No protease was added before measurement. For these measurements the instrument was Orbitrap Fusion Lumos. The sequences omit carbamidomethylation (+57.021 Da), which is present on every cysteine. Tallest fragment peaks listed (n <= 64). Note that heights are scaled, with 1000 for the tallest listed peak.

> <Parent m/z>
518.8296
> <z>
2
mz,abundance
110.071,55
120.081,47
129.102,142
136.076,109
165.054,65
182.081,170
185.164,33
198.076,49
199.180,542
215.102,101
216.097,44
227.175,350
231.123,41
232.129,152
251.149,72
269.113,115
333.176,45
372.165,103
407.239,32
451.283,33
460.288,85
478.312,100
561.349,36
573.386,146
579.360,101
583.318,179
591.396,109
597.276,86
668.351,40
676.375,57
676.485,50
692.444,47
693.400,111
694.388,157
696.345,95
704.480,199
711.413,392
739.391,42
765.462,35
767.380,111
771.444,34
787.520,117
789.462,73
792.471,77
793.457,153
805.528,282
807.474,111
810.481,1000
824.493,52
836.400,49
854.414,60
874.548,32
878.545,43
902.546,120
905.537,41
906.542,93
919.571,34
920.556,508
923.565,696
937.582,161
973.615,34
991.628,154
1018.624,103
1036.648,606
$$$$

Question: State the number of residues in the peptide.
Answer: Residue count: 9.

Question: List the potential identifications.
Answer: ILVKHLTNV (99%)

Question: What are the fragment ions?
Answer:
m/z 110.071: Imm-H
m/z 199.180: a2
m/z 215.102: y2-NH3
m/z 216.097: int(TN)
m/z 227.175: b2
m/z 232.129: y2
m/z 251.149: int(HL)
m/z 333.176: y3
m/z 451.283: b8-H2O^2
m/z 460.288: b8^2
m/z 478.312: int(LVKH)
m/z 573.386: b5-H2O
m/z 583.318: y5
m/z 591.396: b5
m/z 676.485: a6
m/z 693.400: y6-H2O
m/z 694.388: y6-NH3
m/z 704.480: b6
m/z 711.413: y6
m/z 787.520: b7-H2O
m/z 792.471: y7-H2O
m/z 793.457: y7-NH3
m/z 805.528: b7
m/z 810.481: y7
m/z 902.546: b8-NH3
m/z 906.542: y8-NH3
m/z 919.571: b8
m/z 923.565: y8
m/z 1036.648: prec